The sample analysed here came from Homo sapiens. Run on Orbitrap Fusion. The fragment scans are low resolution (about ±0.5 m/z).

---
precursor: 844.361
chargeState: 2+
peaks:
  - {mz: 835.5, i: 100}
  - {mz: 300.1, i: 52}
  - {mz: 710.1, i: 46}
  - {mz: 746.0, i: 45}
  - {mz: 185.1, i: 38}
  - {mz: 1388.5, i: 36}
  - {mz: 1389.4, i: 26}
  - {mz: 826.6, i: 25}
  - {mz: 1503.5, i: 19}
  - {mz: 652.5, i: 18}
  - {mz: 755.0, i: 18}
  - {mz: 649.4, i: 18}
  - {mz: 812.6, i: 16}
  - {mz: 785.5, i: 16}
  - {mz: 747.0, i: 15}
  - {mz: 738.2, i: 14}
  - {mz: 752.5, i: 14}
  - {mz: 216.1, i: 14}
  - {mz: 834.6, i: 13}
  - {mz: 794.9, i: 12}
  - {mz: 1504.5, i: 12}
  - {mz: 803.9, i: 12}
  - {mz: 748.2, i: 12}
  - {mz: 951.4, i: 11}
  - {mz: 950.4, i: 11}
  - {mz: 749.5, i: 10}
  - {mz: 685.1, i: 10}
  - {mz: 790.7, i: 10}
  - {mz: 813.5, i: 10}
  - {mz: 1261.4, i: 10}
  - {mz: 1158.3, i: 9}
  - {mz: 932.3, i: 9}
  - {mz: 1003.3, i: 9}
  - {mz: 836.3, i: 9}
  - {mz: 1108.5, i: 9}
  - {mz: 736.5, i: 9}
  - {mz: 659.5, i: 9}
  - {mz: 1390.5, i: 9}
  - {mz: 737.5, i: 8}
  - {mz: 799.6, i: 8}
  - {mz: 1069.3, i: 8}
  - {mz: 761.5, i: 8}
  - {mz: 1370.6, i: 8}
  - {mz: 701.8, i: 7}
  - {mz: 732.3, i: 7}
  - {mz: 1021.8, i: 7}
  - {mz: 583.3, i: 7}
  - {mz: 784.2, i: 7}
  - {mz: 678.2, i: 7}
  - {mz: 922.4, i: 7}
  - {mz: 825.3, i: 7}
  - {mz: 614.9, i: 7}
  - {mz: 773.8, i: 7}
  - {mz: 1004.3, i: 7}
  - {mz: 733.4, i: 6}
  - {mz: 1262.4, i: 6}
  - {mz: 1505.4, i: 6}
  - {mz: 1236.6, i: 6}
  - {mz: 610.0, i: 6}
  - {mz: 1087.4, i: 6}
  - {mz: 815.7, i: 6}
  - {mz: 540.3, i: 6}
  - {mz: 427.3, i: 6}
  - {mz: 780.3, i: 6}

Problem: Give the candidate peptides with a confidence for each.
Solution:
1. R[+10.0083]MEEEQHHWDDR[+10.0083] (near certain, 99%)

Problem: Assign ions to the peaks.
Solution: 185.1: y1, 300.1: y2, 738.2: y5, 1003.3: y7, 1261.4: y9, 1390.5: y10, 761.5: y11²⁺, 427.3: b3, 950.4: b7, 1087.4: b8, 1388.5: b10, 1503.5: b11, 583.3: y4-H2O, 932.3: b7-H2O, 1069.3: b8-H2O, 1370.6: b10-H2O, 922.4: a7, 752.5: b11²⁺ or y11-H2O²⁺, 835.5: precursor-H2O²⁺, 1004.3: y7 M+1, 1262.4: y9 M+1, 1389.4: b10 M+1

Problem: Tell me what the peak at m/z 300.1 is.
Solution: The signal at m/z 300.1 corresponds to y2, namely the last 2 residues (DR), charge 1+.